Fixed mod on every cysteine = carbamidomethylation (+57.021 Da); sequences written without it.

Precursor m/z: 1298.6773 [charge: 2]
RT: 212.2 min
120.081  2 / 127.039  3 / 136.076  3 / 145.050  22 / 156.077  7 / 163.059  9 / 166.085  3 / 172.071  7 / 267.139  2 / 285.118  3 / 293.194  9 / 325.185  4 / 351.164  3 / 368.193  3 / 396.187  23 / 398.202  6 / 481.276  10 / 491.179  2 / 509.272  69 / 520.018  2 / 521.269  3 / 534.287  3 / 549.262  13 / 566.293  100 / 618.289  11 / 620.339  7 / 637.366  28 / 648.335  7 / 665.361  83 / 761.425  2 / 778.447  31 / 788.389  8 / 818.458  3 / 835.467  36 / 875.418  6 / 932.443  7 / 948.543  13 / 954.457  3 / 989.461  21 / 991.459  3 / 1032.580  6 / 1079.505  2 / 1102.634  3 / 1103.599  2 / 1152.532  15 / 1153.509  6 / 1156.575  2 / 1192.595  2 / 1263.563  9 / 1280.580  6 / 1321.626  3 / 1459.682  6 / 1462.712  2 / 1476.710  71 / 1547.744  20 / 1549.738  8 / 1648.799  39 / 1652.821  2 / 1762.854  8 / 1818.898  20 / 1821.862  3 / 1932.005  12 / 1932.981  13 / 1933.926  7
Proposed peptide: (-17.03)-QLGNLGVLGITAPVQYGGSGLGYLEH (confidence 0.99)
Modified residues: cyclisation to pyroglutamate on the N-terminus
Elemental formula: C118H182N30O36
Share of listed intensity explained: 84%
Bonds covered: 19 of 25
Protein: Isovaleryl-CoA dehydrogenase, mitochondrial (IVD, P26440)
Location: 86-111
Species: Homo sapiens
Neutral mass: 2595.340 Da
What each peak is: immonium Y (136.076), y1 (156.077), internal-GN (172.071), y2 (285.118), internal-PVQ (325.185), a4 (368.193), b4 (396.187), y3 (398.202), a5 (481.276), b5 (509.272), b6-NH3 (549.262), b6 (566.293), y5 (618.289), a7 (637.366), b7-NH3 (648.335), b7 (665.361), b8-NH3 (761.425), b8 (778.447), y7 (788.389), b9 (835.467), y8 (875.418), y9 (932.443), b10 (948.543), y10 (989.461), b11-NH3 (1032.580), b12-H2O (1102.634), b12-NH3 (1103.599), y11 (1152.532), y12-NH3 (1263.563), y12 (1280.580), y14-NH3 (1459.682), y14 (1476.710), y15 (1547.744), y16 (1648.799), y18 (1818.898), y19 (1932.005)

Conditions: Taxon: Homo sapiens. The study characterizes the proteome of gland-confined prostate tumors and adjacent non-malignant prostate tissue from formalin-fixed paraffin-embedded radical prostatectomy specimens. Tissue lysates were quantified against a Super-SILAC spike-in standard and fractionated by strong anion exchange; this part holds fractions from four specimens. Recorded for this sample: material: prostate tissue (FFPE); method: Super-SILAC spike-in, Q Exactive; extract: whole cell protein extract, FASP, SAX fractionated. Method used for fragmentation: HCD.